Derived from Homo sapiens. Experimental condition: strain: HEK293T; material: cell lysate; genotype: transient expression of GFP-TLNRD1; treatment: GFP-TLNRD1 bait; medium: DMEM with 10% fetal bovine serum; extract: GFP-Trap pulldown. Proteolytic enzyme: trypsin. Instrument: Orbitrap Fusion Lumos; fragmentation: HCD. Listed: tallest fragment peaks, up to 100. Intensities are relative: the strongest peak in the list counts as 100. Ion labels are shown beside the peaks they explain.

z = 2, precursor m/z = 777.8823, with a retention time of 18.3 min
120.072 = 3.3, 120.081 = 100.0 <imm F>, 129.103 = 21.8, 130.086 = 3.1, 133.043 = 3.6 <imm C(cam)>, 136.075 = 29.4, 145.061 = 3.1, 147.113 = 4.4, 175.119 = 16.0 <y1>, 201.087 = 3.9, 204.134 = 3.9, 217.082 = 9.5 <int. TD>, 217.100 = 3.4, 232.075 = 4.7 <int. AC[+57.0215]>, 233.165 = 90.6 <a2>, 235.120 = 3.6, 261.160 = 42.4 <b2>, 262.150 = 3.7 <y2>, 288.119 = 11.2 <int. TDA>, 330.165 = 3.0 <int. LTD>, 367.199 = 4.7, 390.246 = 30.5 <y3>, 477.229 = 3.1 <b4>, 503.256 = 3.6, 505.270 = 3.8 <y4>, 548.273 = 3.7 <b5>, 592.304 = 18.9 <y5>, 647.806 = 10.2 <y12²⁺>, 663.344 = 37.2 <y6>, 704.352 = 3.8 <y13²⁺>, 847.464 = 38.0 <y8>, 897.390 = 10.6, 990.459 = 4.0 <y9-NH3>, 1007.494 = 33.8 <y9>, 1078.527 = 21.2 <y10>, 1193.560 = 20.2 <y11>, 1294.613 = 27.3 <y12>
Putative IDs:
1. FLTDAC[+57.0215]ALASDKSR, near certain, 99%
Modifications: carbamidomethylation on C6
Formula: C65H107N19O23S
Bond coverage: 12 of 13
Protein match: Talin rod domain-containing protein 1 (TLNRD1, Q9H1K6)
Position in protein: 193-206
Species: Homo sapiens
Neutral mass: 1553.750 Da
Residues whose order the peaks leave open: A7-L8